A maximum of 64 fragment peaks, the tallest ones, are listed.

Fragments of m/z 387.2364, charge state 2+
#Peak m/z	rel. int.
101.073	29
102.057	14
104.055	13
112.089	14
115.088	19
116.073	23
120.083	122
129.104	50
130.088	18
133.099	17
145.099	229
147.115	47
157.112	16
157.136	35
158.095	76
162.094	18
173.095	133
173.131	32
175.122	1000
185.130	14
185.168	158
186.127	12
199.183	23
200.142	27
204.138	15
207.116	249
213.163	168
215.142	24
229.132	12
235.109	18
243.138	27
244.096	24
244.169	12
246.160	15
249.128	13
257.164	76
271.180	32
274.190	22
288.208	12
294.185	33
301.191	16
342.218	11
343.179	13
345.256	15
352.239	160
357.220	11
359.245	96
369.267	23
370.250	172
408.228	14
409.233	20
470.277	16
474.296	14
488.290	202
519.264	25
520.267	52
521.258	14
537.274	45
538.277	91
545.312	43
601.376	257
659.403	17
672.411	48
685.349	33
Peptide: TAIELAR
How sure: secure
Modified residues: none
Elemental formula: C33H60N10O11
Bonds covered: 6 of 6
Species: Brochothrix thermosphacta
Order not shown by the fragments: none
Peak labels:
imm. E	102.06
imm. R-NH3	112.09
a2	145.10
y1-H2O	157.11
internal-AI-CO	157.14
y1-NH3	158.10
b2	173.10
y1	175.12
internal-AI	185.13
internal-IE-CO	215.14
y2-NH3	229.13
internal-IE	243.14
y2	246.16
y5++	301.19
y3-NH3	342.22
y3	359.25
y4-H2O	470.28
y4	488.29
y5	601.38
y6	672.41

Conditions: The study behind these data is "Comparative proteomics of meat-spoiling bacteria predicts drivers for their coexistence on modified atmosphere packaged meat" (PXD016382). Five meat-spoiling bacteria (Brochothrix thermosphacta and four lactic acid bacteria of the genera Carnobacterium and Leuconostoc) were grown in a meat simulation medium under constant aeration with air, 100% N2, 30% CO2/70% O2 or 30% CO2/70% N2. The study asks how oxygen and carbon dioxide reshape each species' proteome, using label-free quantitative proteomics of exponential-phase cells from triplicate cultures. Sample conditions: material: bacterial cells; medium: meat simulation medium; time: exponential growth phase. Protein cleavage by trypsin. The instrument was Q Exactive HF-X, and the fragmentation method was HCD.